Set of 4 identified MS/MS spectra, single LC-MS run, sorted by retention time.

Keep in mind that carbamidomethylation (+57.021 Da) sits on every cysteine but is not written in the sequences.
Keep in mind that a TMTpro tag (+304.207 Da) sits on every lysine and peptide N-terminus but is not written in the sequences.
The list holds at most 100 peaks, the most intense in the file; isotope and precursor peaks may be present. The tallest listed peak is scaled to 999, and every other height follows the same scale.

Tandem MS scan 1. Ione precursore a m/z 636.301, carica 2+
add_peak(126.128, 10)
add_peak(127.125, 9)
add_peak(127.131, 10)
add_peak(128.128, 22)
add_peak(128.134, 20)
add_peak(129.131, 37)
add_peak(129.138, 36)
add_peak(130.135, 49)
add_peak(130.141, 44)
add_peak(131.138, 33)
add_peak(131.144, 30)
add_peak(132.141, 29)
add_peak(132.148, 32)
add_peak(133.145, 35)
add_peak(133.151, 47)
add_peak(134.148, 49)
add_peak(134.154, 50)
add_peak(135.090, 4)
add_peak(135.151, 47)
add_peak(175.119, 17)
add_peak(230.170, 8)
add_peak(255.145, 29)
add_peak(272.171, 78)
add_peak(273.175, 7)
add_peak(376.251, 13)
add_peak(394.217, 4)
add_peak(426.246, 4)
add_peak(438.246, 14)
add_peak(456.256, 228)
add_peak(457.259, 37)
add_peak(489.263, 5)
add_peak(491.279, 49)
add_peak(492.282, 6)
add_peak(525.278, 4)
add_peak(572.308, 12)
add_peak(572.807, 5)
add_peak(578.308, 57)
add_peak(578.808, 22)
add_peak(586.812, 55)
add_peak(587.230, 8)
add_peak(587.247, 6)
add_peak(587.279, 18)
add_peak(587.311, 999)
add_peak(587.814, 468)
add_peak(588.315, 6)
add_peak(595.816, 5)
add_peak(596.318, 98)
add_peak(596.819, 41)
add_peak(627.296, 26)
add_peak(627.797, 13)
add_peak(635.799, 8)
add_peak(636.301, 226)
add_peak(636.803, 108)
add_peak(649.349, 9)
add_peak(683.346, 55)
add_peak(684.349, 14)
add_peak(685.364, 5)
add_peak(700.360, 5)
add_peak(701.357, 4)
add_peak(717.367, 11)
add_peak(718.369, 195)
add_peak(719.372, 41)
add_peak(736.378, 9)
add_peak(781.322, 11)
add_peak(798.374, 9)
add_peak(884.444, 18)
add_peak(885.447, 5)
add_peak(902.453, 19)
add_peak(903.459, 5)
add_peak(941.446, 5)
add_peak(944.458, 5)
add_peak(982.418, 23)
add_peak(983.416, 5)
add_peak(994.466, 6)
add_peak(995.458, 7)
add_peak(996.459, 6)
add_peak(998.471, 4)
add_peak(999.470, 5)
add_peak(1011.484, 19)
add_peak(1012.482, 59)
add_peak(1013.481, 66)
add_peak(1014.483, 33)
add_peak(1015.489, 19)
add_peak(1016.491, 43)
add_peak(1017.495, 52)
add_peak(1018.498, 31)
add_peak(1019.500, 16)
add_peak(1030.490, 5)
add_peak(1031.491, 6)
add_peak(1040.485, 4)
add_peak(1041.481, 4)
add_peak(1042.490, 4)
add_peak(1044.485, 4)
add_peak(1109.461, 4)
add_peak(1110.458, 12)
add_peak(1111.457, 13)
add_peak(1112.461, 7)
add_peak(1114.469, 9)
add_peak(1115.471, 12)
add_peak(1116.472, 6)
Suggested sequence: ADSAS[Phospho]PSPR (confidence 98%)
PTMs: phosphorylation on S5
Monoisotopic mass: 1270.5879 Da
Species: Mus musculus
Neutral mass: 1270.587 Da
Fragment matches: 175.119 y1, 272.171 y2, 456.256 y4, 781.322 y7, 376.251 b1, 491.279 b2, 578.308 b3, 649.349 b4, 255.145 y2-NH3, 438.246 y4-H2O, 525.278 y5-H3PO4, 596.318 y6-H3PO4, 683.346 y7-H3PO4, 798.374 y8-H3PO4, 718.369 b5-H3PO4, 902.453 b7-H3PO4, 982.418 b7-H2O, 587.311 precursor-H3PO4++, 627.296 precursor-H2O++, 636.301 precursor++, 126.128 reporter, 127.125 reporter, 127.131 reporter, 128.128 reporter, 128.134 reporter, 129.131 reporter, 129.138 reporter, 130.135 reporter, 130.141 reporter, 131.138 reporter, 131.144 reporter, 132.141 reporter, 132.148 reporter, 133.145 reporter, 133.151 reporter, 134.148 reporter, 134.154 reporter, 135.151 reporter, 273.175 y2 isotope, 457.259 y4 isotope, 492.282 b2 isotope, 587.814 precursor-H3PO4++ isotope, 588.315 precursor-H3PO4++ 2nd isotope, 627.797 precursor-H2O++ isotope, 636.803 precursor++ isotope, 684.349 y7-H3PO4 isotope, 719.372 b5-H3PO4 isotope, 903.459 b7-H3PO4 isotope, 983.416 b7-H2O isotope

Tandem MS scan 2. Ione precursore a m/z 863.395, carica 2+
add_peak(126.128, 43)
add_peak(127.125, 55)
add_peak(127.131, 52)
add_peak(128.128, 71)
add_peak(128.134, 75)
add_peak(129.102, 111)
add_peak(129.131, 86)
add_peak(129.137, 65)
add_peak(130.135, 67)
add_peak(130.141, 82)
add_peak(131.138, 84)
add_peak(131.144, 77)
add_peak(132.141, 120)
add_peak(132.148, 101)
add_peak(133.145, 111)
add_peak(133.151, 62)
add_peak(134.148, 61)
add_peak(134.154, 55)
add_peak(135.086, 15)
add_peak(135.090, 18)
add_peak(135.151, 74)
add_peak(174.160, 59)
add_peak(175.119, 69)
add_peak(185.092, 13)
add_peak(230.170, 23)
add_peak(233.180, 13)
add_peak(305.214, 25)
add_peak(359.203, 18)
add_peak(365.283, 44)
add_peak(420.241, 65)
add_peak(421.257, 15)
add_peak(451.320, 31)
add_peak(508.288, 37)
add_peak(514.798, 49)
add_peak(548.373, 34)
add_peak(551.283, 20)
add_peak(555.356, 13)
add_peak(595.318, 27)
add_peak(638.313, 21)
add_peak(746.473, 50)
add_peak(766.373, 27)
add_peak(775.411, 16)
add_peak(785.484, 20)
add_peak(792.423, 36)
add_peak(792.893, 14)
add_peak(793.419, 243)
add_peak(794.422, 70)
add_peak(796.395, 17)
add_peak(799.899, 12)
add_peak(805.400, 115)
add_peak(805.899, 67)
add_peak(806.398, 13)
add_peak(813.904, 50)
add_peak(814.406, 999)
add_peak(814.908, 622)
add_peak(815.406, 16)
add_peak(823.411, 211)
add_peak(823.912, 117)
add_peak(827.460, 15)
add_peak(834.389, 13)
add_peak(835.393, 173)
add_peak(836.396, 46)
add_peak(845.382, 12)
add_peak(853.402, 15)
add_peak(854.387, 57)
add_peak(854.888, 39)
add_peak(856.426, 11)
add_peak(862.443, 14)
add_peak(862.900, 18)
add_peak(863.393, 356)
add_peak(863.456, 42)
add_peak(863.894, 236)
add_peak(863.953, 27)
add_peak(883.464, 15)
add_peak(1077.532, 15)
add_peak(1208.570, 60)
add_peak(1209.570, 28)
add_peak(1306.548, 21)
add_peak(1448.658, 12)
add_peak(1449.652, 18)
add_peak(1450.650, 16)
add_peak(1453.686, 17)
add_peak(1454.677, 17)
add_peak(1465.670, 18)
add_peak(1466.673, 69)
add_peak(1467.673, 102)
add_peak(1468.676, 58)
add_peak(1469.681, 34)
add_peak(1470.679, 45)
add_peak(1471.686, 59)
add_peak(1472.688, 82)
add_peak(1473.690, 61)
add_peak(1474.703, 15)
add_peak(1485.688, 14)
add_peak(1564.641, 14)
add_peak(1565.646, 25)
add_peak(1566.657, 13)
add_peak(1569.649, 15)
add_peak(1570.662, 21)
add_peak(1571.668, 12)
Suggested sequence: DMSQS[Phospho]PTSSFVR (confidence 98%)
PTMs: phosphorylation on S5
Monoisotopic mass: 1724.7765 Da
Species: Mus musculus
Neutral mass: 1724.775 Da
Fragment matches: 175.119 y1, 421.257 y3, 508.288 y4, 595.318 y5, 793.419 y7, 1306.548 y11, 420.241 b1, 551.283 b2, 638.313 b3, 766.373 b4, 775.411 y7-H2O, 1077.532 y10-H3PO4, 1208.570 y11-H3PO4, 835.393 b5-H3PO4, 1453.686 b11-H3PO4, 814.406 precursor-H3PO4++, 854.387 precursor-H2O++, 863.393 precursor++, 305.214 cleaved tag, 126.128 reporter, 127.125 reporter, 127.131 reporter, 128.128 reporter, 128.134 reporter, 129.131 reporter, 129.137 reporter, 130.135 reporter, 130.141 reporter, 131.138 reporter, 131.144 reporter, 132.141 reporter, 132.148 reporter, 133.145 reporter, 133.151 reporter, 134.148 reporter, 134.154 reporter, 135.151 reporter, 794.422 y7 isotope, 814.908 precursor-H3PO4++ isotope, 815.406 precursor-H3PO4++ 2nd isotope, 836.396 b5-H3PO4 isotope, 854.888 precursor-H2O++ isotope, 863.894 precursor++ isotope, 1209.570 y11-H3PO4 isotope, 1454.677 b11-H3PO4 isotope

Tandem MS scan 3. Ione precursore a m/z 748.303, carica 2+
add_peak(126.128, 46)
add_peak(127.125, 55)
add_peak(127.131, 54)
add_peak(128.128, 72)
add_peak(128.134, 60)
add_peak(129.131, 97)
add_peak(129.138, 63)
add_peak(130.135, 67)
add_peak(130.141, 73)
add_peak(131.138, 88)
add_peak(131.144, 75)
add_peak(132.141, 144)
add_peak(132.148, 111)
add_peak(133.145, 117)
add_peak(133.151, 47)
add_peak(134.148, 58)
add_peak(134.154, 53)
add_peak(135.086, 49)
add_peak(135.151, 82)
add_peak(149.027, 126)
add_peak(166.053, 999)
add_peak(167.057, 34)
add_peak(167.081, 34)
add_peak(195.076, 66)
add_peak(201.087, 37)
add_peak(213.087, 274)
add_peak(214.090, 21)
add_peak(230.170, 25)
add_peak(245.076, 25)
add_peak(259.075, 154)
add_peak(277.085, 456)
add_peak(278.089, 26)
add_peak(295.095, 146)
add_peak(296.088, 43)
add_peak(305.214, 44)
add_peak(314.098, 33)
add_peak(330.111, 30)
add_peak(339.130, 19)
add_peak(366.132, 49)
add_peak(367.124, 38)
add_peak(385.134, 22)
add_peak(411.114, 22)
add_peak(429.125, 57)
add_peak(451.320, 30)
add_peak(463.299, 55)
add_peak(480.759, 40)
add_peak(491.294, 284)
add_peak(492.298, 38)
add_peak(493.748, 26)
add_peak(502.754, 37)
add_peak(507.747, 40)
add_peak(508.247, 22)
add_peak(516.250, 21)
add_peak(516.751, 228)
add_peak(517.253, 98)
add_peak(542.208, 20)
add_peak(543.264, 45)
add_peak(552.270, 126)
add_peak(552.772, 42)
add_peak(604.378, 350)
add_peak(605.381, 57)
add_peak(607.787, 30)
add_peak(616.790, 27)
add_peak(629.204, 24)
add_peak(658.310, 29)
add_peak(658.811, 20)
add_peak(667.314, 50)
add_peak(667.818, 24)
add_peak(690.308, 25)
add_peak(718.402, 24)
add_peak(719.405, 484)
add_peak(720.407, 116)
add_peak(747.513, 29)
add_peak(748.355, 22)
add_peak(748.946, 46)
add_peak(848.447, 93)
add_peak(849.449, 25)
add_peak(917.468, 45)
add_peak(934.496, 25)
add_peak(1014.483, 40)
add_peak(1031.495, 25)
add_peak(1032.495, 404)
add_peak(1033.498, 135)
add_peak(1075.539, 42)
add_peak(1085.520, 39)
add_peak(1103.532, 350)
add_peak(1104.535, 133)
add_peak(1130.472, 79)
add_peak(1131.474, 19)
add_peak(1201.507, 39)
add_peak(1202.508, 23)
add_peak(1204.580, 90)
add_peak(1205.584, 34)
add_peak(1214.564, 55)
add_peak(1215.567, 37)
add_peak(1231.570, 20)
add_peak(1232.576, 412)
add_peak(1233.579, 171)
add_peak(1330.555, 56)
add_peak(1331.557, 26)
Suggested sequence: WLDES[Phospho]DAEM[Oxidation] (confidence 99%)
PTMs: phosphorylation on S5 and oxidation on M9
Monoisotopic mass: 1494.5910 Da
Species: Mus musculus
Neutral mass: 1494.591 Da
Peptide ends: one end was not made by the enzyme
Fragment matches: 166.053 y1, 295.095 y2, 366.132 y3, 491.294 b1, 604.378 b2, 719.405 b3, 848.447 b4, 1130.472 b6, 1201.507 b7, 1330.555 b8, 277.085 y2-H2O, 917.468 b5-H3PO4, 1032.495 b6-H3PO4, 1103.532 b7-H3PO4, 1232.576 b8-H3PO4, 463.299 a1, 201.087 internal AE, 245.076 internal DE, 305.214 cleaved tag, 126.128 reporter, 127.125 reporter, 127.131 reporter, 128.128 reporter, 128.134 reporter, 129.131 reporter, 129.138 reporter, 130.135 reporter, 130.141 reporter, 131.138 reporter, 131.144 reporter, 132.141 reporter, 132.148 reporter, 133.145 reporter, 133.151 reporter, 134.148 reporter, 134.154 reporter, 135.151 reporter, 167.057 y1 isotope, 278.089 y2-H2O isotope, 492.298 b1 isotope, 605.381 b2 isotope, 720.407 b3 isotope, 849.449 b4 isotope, 1033.498 b6-H3PO4 isotope, 1104.535 b7-H3PO4 isotope, 1131.474 b6 isotope, 1202.508 b7 isotope, 1233.579 b8-H3PO4 isotope, 1331.557 b8 isotope

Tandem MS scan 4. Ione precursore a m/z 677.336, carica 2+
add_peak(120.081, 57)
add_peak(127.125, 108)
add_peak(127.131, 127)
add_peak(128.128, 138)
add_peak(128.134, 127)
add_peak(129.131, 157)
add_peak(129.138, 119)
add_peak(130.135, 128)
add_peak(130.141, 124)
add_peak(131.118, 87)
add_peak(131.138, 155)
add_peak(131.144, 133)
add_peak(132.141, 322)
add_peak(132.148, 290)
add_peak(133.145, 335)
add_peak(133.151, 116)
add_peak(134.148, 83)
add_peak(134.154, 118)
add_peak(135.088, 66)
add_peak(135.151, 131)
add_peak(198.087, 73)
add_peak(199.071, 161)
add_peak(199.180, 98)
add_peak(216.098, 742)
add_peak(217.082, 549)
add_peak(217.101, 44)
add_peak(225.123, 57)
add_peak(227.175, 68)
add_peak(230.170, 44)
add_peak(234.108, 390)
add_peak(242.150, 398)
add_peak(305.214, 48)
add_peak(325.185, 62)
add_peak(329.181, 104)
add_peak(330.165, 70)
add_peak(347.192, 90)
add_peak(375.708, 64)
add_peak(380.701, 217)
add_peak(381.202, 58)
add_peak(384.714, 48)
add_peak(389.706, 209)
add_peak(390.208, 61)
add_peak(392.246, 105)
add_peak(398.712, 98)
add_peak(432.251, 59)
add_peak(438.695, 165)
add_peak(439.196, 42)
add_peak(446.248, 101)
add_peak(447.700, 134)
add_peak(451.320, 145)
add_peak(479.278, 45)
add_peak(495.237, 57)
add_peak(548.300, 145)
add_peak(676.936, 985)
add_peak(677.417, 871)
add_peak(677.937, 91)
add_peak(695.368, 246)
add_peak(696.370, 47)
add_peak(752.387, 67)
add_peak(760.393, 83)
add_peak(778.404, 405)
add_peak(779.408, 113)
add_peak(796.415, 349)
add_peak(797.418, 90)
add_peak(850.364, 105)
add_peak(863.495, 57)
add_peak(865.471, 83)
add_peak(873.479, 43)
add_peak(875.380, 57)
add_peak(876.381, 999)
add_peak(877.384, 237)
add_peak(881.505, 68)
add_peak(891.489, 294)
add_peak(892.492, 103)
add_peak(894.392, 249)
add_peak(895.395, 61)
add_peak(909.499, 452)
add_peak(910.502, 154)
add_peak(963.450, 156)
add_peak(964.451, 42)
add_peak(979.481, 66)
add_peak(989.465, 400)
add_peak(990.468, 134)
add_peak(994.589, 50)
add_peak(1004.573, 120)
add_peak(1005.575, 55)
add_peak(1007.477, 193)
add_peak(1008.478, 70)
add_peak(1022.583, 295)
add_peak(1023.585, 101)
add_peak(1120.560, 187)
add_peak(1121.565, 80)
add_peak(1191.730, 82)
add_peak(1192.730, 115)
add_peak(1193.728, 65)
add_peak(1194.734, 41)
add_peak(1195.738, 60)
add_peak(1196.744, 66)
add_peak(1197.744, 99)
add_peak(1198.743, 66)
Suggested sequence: SSS[Phospho]FTLLQS (confidence 98%)
PTMs: phosphorylation on S3
Monoisotopic mass: 1352.6550 Da
Species: Mus musculus
Neutral mass: 1352.657 Da
Peptide ends: one end was not made by the enzyme
Fragment matches: 234.108 y2, 347.192 y3, 392.246 b1, 479.278 b2, 894.392 b5, 1007.477 b6, 1120.560 b7, 216.098 y2-H2O, 217.082 y2-NH3, 329.181 y3-H2O, 330.165 y3-NH3, 548.300 b3-H3PO4, 695.368 b4-H3PO4, 796.415 b5-H3PO4, 876.381 b5-H2O, 909.499 b6-H3PO4, 989.465 b6-H2O, 1022.583 b7-H3PO4, 979.481 a6, 199.180 internal LL-CO, 227.175 internal LL, 242.150 internal LQ, 120.081 immonium F, 305.214 cleaved tag, 127.125 reporter, 127.131 reporter, 128.128 reporter, 128.134 reporter, 129.131 reporter, 129.138 reporter, 130.135 reporter, 130.141 reporter, 131.138 reporter, 131.144 reporter, 132.141 reporter, 132.148 reporter, 133.145 reporter, 133.151 reporter, 134.148 reporter, 134.154 reporter, 135.151 reporter, 217.101 y2-H2O isotope, 696.370 b4-H3PO4 isotope, 797.418 b5-H3PO4 isotope, 877.384 b5-H2O isotope, 895.395 b5 isotope, 910.502 b6-H3PO4 isotope, 990.468 b6-H2O isotope, 1008.478 b6 isotope, 1023.585 b7-H3PO4 isotope, 1121.565 b7 isotope

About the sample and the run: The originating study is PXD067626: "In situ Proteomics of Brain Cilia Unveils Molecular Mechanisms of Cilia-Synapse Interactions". The sample derives from Mus musculus. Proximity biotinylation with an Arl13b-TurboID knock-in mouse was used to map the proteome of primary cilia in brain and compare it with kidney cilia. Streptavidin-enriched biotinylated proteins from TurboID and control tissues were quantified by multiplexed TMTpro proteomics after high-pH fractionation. Sample conditions: extract: streptavidin-enriched biotinylated proteins. The proteins had been digested by trypsin. Tandem mass spectra were obtained by HCD.